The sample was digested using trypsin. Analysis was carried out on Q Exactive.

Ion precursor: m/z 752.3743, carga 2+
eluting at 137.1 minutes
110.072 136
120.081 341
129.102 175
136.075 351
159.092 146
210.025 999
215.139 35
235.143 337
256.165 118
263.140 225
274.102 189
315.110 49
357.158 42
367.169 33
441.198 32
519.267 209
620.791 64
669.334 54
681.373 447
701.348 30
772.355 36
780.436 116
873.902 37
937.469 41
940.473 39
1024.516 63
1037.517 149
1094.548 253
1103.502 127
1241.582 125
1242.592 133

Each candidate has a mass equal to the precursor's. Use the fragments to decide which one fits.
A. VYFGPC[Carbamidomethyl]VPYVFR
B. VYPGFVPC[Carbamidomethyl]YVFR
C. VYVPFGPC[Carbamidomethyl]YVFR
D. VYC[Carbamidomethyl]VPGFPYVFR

Answer: A (VYFGPC[Carbamidomethyl]VPYVFR). b and y ions that find a matching peak: 7 for A, 2 for B, 1 for C and 2 for D.

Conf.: almost certain
Explained peaks:
120.081 → immonium F
136.075 → immonium Y
235.143 → a2
263.140 → b2
315.110 → internal-GPC[Carbamidomethyl]
357.158 → internal-PC[Carbamidomethyl]V
519.267 → y8^2
681.373 → y5
780.436 → y6
940.473 → y7
1037.517 → y8
1094.548 → y9